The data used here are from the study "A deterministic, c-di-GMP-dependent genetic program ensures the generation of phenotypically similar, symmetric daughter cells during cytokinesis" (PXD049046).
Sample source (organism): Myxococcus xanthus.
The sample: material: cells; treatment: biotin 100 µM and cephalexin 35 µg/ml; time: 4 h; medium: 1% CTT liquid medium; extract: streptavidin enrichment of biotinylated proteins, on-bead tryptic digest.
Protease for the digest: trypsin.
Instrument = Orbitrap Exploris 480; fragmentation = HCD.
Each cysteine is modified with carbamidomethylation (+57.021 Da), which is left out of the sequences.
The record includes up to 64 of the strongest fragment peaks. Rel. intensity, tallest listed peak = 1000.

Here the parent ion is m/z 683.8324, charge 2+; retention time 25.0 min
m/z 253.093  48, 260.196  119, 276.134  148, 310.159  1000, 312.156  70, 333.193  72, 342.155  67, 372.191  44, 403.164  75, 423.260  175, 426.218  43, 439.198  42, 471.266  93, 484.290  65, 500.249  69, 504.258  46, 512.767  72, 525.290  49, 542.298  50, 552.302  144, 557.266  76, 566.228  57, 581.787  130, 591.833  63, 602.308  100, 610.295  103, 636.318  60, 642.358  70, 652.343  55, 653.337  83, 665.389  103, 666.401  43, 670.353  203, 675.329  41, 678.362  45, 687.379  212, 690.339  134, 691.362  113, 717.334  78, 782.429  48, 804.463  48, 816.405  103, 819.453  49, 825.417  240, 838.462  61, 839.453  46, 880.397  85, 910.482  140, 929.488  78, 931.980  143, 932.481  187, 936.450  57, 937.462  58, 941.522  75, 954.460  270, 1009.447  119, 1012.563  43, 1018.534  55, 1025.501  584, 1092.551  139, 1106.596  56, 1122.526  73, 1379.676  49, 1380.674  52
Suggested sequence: FGHDGAMYLLSR (prob. 90%)
Mods: none; Chemical formula: C61H91N17O17S; Precursor mass error: +0.2 ppm; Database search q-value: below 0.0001; Protein's organism: Myxococcus xanthus; Precursor neutral mass: 1365.650 Da
Labelled peaks: 342.155 -> b3+, 504.258 -> y9-H2O++, 581.787 -> y10++, 610.295 -> y11++, 675.329 -> p-NH3++, 782.429 -> y6+, 910.482 -> y8+, 1025.501 -> y9+